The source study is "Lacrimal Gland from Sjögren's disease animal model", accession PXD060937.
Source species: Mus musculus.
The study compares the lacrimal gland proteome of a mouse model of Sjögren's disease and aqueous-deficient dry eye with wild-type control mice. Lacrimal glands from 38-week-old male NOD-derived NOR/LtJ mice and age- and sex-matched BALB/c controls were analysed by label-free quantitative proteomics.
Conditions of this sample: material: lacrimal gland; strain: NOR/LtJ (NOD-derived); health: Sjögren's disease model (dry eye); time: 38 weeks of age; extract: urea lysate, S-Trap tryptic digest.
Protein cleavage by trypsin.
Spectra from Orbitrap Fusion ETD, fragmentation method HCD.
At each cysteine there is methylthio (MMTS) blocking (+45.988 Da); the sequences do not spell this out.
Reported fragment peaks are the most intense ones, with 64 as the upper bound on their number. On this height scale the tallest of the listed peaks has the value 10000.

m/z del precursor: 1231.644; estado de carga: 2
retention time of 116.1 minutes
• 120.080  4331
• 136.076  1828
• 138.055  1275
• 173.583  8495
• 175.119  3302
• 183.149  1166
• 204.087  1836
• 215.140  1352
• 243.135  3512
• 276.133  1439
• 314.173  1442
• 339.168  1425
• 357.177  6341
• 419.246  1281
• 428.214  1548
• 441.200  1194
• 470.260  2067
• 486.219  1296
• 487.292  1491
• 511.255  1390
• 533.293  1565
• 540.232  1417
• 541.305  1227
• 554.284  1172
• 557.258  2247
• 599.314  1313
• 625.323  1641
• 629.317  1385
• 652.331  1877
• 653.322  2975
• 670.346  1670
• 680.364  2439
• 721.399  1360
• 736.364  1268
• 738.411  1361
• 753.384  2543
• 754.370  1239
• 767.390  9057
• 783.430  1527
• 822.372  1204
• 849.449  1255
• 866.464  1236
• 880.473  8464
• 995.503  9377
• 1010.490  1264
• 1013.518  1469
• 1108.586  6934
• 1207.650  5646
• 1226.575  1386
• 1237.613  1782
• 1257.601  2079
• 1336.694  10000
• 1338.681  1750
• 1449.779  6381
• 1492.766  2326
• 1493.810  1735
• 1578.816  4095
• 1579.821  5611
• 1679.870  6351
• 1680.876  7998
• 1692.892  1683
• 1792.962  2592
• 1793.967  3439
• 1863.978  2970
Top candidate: IENLEALTELEVLDISFNMLR
P(correct): 0.99
Chemical formula: C109H180N26O36S | Matched intensity: 72% | Bonds covered: 18 of 20 | Organism: Mus musculus | Observed mass: 2461.273 Da | Order not fixed by the main ion series: I1-E2, M19-L20
Annotated peaks:
120.08  imm. F
175.12  y1
215.14  a2
243.14  b2
314.17  internal LEA
339.17  b3-H2O
357.18  b3
419.25  y3
428.21  internal NLEA
470.26  b4
486.22  internal ENLE
533.29  y4
599.31  b5
652.33  b6-H2O
653.32  b6-NH3
670.35  b6
680.36  y5
767.39  y6
783.43  b7
866.46  b8-H2O
880.47  y7
995.50  y8
1013.52  b9
1108.59  y9
1207.65  y10
1237.61  b11-H2O
1336.69  y11
1449.78  y12
1578.82  y13
1579.82  y13 13C
1679.87  y14
1680.88  y14 13C
1792.96  y15
1793.97  y15 13C
1863.98  y16